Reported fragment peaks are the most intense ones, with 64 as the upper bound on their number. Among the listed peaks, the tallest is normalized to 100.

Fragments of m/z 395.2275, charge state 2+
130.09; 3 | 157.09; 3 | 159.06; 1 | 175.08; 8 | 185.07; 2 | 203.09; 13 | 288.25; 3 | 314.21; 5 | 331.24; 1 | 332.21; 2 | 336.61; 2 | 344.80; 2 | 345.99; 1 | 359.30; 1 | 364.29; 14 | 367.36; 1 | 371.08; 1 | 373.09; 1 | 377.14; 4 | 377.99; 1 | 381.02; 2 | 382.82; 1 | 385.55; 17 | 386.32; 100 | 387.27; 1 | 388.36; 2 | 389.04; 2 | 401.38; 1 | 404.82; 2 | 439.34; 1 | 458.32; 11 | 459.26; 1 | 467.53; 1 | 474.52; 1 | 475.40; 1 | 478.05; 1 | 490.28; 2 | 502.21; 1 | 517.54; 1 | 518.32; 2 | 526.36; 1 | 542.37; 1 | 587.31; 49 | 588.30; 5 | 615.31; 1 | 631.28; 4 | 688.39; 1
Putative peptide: TTEGLIR
Est. probability: 0.99
Calculated mass: 788.4392 Da; Share of listed intensity explained: 71%; Bond coverage: 4 of 6; Observed mass: 788.440 Da
Fragment matches: 288.25 [y2]; 458.32 [y4]; 587.31 [y5]; 203.09 [b2]; 389.04 [b4]; 157.09 [y1-H2O]; 185.07 [b2-H2O]; 314.21 [b3-H2O]; 175.08 [y1 or a2]; 386.32 [precursor-H2O²⁺]; 459.26 [y4+i]; 588.30 [y5+i]

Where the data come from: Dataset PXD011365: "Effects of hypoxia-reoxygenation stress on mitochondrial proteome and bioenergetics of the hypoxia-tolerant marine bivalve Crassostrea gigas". Origin (species): Magallana gigas. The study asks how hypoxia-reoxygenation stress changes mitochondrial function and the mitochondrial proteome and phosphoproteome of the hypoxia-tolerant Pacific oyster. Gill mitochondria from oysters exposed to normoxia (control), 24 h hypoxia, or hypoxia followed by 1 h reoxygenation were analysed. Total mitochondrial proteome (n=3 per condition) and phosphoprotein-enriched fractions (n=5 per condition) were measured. Experimental condition: material: gill mitochondria; extract: phosphoprotein-enriched mitochondrial proteins. Protease for the digest: trypsin. Fragments were measured at unit resolution, so match them within 0.5 m/z.